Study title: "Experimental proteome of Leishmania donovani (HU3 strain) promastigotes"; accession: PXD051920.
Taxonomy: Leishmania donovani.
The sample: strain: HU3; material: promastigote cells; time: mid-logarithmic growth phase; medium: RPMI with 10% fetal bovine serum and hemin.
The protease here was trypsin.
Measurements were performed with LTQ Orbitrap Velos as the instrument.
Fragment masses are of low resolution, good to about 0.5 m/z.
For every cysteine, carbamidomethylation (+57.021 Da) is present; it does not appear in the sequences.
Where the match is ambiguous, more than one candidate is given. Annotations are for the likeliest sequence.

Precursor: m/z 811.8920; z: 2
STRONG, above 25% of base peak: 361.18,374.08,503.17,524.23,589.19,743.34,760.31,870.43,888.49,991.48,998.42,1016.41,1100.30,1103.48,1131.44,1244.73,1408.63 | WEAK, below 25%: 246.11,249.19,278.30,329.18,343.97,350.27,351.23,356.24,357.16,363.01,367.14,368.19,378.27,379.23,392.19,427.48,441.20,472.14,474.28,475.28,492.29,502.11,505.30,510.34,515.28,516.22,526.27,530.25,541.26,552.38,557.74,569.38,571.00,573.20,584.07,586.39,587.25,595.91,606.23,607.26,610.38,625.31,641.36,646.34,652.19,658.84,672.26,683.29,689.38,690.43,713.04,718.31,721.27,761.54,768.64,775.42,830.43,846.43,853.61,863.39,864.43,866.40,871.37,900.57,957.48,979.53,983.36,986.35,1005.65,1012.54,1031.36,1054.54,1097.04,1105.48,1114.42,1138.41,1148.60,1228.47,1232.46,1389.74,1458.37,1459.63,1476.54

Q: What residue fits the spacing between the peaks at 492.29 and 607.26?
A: Peak-to-peak difference 114.97; matches aspartate (D), residue mass 115.03.

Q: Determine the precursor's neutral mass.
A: The value is 1621.769 Da, the product of (m/z − 1.00728) and 2.

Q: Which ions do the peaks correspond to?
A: y2 +VK at 246.11, y3 +Q at 374.08, y4 +E at 503.17, y6 +QE at 760.31, y7 +Q at 888.49, y8 +Q at 1016.41, y9 +D at 1131.44, y10 +L at 1244.73, b4 at 492.29, b5 +D at 607.26, b7 +QQ at 863.39, b8 +Q at 991.48, b12 at 1476.54, y3-H2O at 356.24, y3-NH3 at 357.16, y9-NH3 at 1114.42, y11-H2O at 1389.74, b3-H2O at 361.18, b4-H2O at 474.28, b4-NH3 at 475.28, b5-H2O at 589.19, b6-NH3 at 718.31, b9-NH3 at 1103.48, b10-NH3 at 1232.46, b12-NH3 at 1459.63, a3 at 351.23

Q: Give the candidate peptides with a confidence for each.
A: QSYLDQQQEEQVK
Reliability: 99%